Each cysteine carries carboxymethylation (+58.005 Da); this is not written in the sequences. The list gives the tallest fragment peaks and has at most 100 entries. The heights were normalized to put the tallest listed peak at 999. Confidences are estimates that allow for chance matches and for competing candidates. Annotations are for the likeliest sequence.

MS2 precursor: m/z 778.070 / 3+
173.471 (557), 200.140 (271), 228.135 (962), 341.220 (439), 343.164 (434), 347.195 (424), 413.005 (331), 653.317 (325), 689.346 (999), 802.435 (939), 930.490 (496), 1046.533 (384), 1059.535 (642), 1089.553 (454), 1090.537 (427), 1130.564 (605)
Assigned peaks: 347.195 = y3, 689.346 = y6, 802.435 = y7, 930.490 = y8, 1059.535 = y9, 1130.564 = y10, 228.135 = b2, 341.220 = b3, 1089.553 = b9, 200.140 = a2, 343.164 = internal-LDN
First choice: LNLLDLDYELAEQLDNIAEK - 90%
Chemical formula: C103H166N24O37
Monoisotopic mass: 2331.1846 Da
Share of listed intensity explained: 77%
Cleavages seen: 9 of 19
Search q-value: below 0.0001
Observed mass: 2331.188 Da

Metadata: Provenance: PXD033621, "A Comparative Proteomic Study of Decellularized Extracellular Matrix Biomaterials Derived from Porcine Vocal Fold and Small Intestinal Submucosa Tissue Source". The origin of the sample is Sus scrofa. Sample conditions: material: vocal fold; treatment: decellularized. Peptides were produced with trypsin as the protease. The experiment used Orbitrap Fusion as its mass spectrometer.